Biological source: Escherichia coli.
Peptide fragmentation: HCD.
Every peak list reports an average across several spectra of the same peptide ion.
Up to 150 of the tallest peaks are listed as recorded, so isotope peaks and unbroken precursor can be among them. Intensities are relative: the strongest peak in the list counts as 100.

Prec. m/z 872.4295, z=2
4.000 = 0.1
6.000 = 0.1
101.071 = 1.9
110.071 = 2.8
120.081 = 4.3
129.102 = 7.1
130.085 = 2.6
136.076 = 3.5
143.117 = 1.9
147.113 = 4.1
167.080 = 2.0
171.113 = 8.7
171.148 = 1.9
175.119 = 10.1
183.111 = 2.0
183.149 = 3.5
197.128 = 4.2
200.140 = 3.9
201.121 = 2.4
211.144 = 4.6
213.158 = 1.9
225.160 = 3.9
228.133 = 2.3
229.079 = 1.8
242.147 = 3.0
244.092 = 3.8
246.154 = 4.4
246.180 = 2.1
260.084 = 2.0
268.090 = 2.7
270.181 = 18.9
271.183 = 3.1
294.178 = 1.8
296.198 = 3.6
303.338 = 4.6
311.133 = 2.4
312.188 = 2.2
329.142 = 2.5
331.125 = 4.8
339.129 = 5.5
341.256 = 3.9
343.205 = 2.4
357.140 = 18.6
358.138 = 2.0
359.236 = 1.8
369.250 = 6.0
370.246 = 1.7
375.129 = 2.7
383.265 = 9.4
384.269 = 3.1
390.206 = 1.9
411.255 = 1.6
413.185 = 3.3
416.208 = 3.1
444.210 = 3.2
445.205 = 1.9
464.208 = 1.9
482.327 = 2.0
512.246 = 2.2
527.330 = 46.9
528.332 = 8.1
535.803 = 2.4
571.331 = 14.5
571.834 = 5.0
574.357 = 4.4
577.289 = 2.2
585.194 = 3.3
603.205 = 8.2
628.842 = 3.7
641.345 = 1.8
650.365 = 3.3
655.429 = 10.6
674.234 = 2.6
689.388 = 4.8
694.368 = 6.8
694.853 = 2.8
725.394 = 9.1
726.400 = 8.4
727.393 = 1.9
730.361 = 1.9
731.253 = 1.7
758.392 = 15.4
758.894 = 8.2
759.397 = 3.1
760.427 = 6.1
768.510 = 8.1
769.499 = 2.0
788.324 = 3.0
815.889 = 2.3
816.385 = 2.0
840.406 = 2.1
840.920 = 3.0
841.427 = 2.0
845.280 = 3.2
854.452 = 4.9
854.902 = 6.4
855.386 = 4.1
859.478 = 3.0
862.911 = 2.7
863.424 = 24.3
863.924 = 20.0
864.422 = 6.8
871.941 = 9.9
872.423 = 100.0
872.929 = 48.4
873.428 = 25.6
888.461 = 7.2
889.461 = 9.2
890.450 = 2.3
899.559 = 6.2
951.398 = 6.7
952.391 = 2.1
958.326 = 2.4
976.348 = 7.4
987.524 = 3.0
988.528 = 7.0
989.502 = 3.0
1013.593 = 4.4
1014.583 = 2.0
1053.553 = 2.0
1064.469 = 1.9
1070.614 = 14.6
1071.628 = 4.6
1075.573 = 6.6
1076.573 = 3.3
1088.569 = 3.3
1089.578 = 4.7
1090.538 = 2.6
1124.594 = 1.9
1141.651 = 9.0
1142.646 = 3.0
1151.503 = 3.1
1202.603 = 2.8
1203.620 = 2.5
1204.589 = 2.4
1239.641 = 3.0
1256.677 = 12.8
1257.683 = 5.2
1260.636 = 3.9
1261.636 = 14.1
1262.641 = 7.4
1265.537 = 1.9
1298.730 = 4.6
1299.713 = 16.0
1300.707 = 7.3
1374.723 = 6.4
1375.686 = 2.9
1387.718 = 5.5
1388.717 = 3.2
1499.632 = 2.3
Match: [+42.0106]-ADGAMDAGNMLKPALAR (0.99)
PTMs: acetylation on the N-terminus; Molecular formula: C72H122N22O24S2; Calculated mass: 1742.8444 Da; Explained intensity: 55%; Bonds covered: 13 of 16; Order taken from the database: A1-D2, G3-A4, P13-A14
Annotation: 175.119 y1, 246.154 y2, 359.236 y3, 527.330 y5, 655.429 y6, 768.510 y7, 899.559 y8, 1013.593 y9, 1070.614 y10, 1141.651 y11, 571.331 y11++, 1256.677 y12, 628.842 y12++, 1387.718 y13, 694.368 y13++, 758.392 y15++, 229.079 b2, 357.140 b4, 603.205 b6, 976.348 b10, 1239.641 y12-NH3, 268.090 b3-H2O, 339.129 b4-H2O, 585.194 b6-H2O, 329.142 a4, 863.424 prec-H2O++, 872.423 prec++, 244.092 int. DGA, 358.138 int. DAGN, 375.129 int. DGAM, 528.332 y5 13C, 571.834 y11++ 13C, 758.894 y15++ 13C, 759.397 y15++ 13C2, 863.924 prec-H2O++ 13C, 864.422 prec-H2O++ 13C2, 872.929 prec++ 13C, 873.428 prec++ 13C2, 1014.583 y9 13C, 1071.628 y10 13C, 1142.646 y11 13C, 1257.683 y12 13C, 1388.717 y13 13C